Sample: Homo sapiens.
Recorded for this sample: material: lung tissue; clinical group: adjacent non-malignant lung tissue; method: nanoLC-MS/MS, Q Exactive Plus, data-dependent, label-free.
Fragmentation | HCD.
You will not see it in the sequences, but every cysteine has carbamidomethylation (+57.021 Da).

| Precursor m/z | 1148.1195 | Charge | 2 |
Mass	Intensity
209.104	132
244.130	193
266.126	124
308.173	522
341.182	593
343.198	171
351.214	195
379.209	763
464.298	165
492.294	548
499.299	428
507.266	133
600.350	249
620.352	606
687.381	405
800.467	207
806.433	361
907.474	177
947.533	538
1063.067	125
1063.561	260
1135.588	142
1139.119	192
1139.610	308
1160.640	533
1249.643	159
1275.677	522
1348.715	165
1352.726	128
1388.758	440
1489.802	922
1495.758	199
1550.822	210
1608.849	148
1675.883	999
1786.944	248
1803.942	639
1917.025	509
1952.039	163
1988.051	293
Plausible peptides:
  IGHALQWTLDNVFLSTPNLR: 99%
Molecular formula: C105H163N29O29 | Theoretical neutral mass: 2294.2172 Da | Explained intensity: 87% | Backbone bonds with an ion: 15 of 19 | Protein's organism: Homo sapiens | Order taken from the database: I1-G2, P17-R20
Explained peaks:
* 1675.883 = y(14)+
* 1489.802 = y(13)+
* 379.209 = b(4)+
* 1803.942 = y(15)+
* 620.352 = b(6)+
* 492.294 = b(5)+
* 947.533 = y(8)+
* 1160.640 = y(10)+
* 308.173 = b(3)+
* 1275.677 = y(11)+
* 1917.025 = y(16)+
* 1388.758 = y(12)+
* 499.299 = y(4)+
* 687.381 = y(6)+
* 806.433 = b(7)+
* 1139.610 = precursor-NH3++
* 1988.051 = y(17)+
* 1063.561 = y(18)++ M+1
* 600.350 = y(5)+
* 800.467 = y(7)+
* 1495.758 = b(13)+
* 351.214 = a(4)+
* 1139.119 = precursor-H2O++
* 907.474 = b(8)+
* 1348.715 = b(12)+
* 464.298 = a(5)+
* 1249.643 = b(11)+
* 1608.849 = b(14)+
* 1135.588 = b(10)+
* 209.104 = internal HA
* 1063.067 = y(18)++
* 266.126 = internal GHA